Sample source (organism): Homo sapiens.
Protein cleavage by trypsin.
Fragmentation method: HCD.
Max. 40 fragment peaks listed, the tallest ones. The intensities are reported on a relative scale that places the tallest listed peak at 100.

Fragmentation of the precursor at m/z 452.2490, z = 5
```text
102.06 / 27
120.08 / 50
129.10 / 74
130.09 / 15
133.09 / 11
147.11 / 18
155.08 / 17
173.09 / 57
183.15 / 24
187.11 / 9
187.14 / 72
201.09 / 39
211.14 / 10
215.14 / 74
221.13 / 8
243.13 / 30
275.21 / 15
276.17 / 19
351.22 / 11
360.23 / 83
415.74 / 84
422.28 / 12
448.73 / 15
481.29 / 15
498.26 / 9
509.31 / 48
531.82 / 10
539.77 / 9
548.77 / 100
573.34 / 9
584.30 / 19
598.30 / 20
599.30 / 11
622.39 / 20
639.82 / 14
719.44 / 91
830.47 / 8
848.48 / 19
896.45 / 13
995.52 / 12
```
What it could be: {"AEFKKETFDVTLEPLSFKK": "99%"}
Mods: none
Calculated mass: 2256.2042 Da
Share of listed intensity explained: 89%
Bonds covered: 11 of 18
Protein: Coagulation factor XIII A chain (F13A1, P00488)
Location: 567-585
Protein's organism: Homo sapiens
Precursor neutral mass: 2256.209 Da
Order not shown by the fragments: A1-E2, F3-D9
Assignments: 102.06 imm(E); 120.08 imm(F); 129.10 y1-H2O; 130.09 y1-NH3; 147.11 y1; 173.09 a2; 183.15 int PL-CO; 187.14 int TL-CO; 201.09 b2; 211.14 int PL; 215.14 int TL; 243.13 int LE; 275.21 y2; 276.17 int FK; 351.22 y6-H2O²⁺; 360.23 y6²⁺; 415.74 y7-H2O²⁺; 422.28 y3; 481.29 y8²⁺; 509.31 y4; 531.82 y9²⁺; 548.77 b9²⁺; 573.34 int PLSFK; 598.30 b10²⁺; 622.39 y5; 639.82 b11-H2O²⁺; 719.44 y6; 830.47 y7-H2O; 848.48 y7